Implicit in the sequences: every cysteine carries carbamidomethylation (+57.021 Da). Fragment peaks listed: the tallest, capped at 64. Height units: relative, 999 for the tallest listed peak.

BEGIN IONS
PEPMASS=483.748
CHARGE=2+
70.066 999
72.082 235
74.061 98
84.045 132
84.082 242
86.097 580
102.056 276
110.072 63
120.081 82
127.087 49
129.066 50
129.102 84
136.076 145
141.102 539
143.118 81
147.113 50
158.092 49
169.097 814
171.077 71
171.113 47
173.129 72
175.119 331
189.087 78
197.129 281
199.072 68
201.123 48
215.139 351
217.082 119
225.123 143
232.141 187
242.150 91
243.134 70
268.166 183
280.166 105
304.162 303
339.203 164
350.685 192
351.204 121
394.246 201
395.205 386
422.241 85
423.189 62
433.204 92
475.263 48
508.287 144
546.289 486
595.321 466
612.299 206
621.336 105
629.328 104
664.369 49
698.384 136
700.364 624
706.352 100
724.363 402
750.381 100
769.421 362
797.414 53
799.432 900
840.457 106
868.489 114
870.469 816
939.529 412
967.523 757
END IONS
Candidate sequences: {"ELESLYGR": "confident"}
Modified residues: none
Molecular formula: C42H67N11O15
Calculated monoisotopic mass: 965.4818 Da
Explained intensity: 25%
From protein: SsrA-binding protein (smpB, A0A427KG67)
Peak labels:
immonium E-H2O 84.045
immonium L/I 86.097
a1 102.056
immonium Y 136.076
y1-NH3 158.092
y1 175.119
a2 215.139
b2-H2O 225.123
y2 232.141
b2 243.134
y3 395.205
y4 508.287
y5 595.321
y6-H2O 706.352
y6 724.363

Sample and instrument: Organism of origin: Enterobacter cloacae. The sample: strain: ATCC 23355; material: cell lysate; extract: streptavidin enrichment of click-labelled proteins. The digest was prepared with trypsin. Measured on Q Exactive Plus. Where isotope peaks gave a fragment's charge, it was converted to its singly charged m/z.